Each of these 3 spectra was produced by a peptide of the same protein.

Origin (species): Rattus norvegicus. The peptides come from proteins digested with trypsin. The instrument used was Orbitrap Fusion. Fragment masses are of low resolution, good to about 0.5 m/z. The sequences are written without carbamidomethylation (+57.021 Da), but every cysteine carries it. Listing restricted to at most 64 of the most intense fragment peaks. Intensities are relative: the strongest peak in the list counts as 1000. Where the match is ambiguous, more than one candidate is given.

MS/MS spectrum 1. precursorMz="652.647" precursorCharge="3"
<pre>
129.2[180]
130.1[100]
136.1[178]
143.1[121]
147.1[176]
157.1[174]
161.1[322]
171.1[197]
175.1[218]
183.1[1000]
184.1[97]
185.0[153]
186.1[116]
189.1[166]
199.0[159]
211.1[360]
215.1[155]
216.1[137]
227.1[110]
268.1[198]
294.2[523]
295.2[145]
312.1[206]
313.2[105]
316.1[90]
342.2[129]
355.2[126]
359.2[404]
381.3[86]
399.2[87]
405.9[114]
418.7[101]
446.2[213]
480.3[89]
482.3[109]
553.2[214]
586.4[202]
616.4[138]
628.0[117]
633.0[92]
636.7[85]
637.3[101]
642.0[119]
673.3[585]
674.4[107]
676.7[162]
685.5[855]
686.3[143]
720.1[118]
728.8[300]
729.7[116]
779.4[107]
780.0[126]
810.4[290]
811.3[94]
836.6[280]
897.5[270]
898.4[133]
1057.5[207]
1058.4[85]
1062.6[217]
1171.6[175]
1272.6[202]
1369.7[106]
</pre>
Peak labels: y1-H2O (157.1); a2 (161.1); b2-H2O (171.1); y1 (175.1); b2 (189.1); b3-H2O (268.1); y3 (359.2); b4 (399.2); y8²⁺ (405.9); y4 (446.2); b5-H2O (482.3); y11²⁺ (586.4); y6 (616.4); y12²⁺ (636.7); y7 (673.3); y7 M+1 (674.4); y13²⁺ (685.5); y14²⁺ (728.8); y15²⁺ (779.4); y8 (810.4); y8 M+1 (811.3); y9 (897.5); y9 M+1 (898.4); y10 (1057.5); y10 M+1 (1058.4); y11 (1171.6); y12 (1272.6); y13 (1369.7)
Plausible peptides:
* TSPLTSPTNCSHGGLSPSR, 99%

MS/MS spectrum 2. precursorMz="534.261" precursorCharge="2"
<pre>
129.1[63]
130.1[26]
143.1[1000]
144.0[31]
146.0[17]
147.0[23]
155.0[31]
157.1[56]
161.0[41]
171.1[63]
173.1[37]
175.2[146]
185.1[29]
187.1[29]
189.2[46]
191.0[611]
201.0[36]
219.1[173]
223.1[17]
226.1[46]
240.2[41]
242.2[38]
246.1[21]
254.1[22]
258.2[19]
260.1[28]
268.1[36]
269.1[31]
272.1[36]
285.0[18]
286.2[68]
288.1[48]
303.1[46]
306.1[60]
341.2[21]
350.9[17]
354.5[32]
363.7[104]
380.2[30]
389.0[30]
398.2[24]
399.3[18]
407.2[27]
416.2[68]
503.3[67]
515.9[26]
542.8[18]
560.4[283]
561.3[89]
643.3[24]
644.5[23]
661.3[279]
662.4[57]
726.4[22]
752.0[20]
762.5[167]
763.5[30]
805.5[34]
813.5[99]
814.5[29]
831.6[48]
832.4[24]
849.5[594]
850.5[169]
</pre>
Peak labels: y1-H2O (157.1); y1 (175.2); a2 (191.0); b2-H2O (201.0); b2 (219.1); y2-NH3 (286.2); b3-H2O (288.1); y2 (303.1); b3 (306.1); y3-H2O (398.2); b4 (407.2); y3 (416.2); y4 (503.3); y5 (560.4); y5 M+1 (561.3); y6-H2O (643.3); y6 (661.3); y6 M+1 (662.4); y7 (762.5); y7 M+1 (763.5); y8 (849.5); y8 M+1 (850.5)
Plausible peptides:
* SMSTTGSLQR, 99%

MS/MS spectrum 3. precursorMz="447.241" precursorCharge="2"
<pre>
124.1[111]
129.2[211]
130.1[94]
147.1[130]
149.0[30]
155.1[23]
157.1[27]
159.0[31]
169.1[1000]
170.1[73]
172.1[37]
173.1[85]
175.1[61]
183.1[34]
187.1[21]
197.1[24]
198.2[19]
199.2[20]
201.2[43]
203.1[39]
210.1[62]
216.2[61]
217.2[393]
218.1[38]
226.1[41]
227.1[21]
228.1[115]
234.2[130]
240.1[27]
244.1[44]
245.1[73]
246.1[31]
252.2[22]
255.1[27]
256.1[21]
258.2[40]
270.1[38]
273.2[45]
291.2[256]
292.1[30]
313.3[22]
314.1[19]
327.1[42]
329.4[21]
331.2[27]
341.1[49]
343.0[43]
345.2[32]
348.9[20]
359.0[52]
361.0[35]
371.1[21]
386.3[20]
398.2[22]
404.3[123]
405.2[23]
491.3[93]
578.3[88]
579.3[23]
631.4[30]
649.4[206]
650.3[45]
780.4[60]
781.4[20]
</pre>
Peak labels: y1-H2O (129.2); y1 (147.1); y2-H2O (216.2); a2 (217.2); b2-NH3 (228.1); y2 (234.2); b2 (245.1); y3-H2O (273.2); y3 (291.2); y4 (404.3); y4 M+1 (405.2); y5 (491.3); y6 (578.3); y6 M+1 (579.3); y7-H2O (631.4); y7 (649.4); y7 M+1 (650.3); y8 (780.4); y8 M+1 (781.4)
Plausible peptides:
* LMASSLGSK, 99%

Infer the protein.
Cytoplasmic linker associated protein 1 (Clasp1, F1LNQ9).